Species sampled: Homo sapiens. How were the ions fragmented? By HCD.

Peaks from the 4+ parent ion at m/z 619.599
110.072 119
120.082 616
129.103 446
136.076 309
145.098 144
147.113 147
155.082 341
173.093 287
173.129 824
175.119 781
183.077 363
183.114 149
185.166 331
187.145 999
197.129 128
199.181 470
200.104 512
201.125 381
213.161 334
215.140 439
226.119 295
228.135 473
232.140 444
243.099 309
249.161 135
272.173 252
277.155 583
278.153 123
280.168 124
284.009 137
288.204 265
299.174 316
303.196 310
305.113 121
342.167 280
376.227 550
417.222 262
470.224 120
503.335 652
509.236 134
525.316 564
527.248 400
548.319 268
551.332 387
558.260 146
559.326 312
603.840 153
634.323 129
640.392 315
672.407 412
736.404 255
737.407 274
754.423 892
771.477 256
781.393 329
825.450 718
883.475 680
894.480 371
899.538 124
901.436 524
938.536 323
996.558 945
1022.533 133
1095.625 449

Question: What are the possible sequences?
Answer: [Gln->pyro-Glu]-QTLNSKVALATAAQVLENHSKLR
Confidence: near certain, 99%

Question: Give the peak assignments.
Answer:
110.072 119 imm H
120.082 616 ?
129.103 446 ?
136.076 309 ?
145.098 144 ?
147.113 147 ?
155.082 341 ?
173.093 287 ?
173.129 824 ?
175.119 781 y1
183.077 363 ?
183.114 149 ?
185.166 331 ?
187.145 999 ?
197.129 128 ?
199.181 470 ?
200.104 512 ?
201.125 381 ?
213.161 334 ?
215.140 439 ?
226.119 295 ?
228.135 473 ?
232.140 444 ?
243.099 309 ?
249.161 135 ?
272.173 252 ?
277.155 583 ?
278.153 123 ?
280.168 124 ?
284.009 137 ?
288.204 265 y2
299.174 316 internal-AQV
303.196 310 ?
305.113 121 ?
342.167 280 ?
376.227 550 ?
417.222 262 ?
470.224 120 ?
503.335 652 y4
509.236 134 b5-H2O
525.316 564 ?
527.248 400 b5
548.319 268 y9²⁺
551.332 387 ?
558.260 146 ?
559.326 312 ?
603.840 153 y10-NH3²⁺
634.323 129 ?
640.392 315 y5
672.407 412 ?
736.404 255 b7-H2O
737.407 274 y6-NH3
754.423 892 b7
771.477 256 ?
781.393 329 ?
825.450 718 b8
883.475 680 y7
894.480 371 ?
899.538 124 ?
901.436 524 ?
938.536 323 b9
996.558 945 y8
1022.533 133 ?
1095.625 449 y9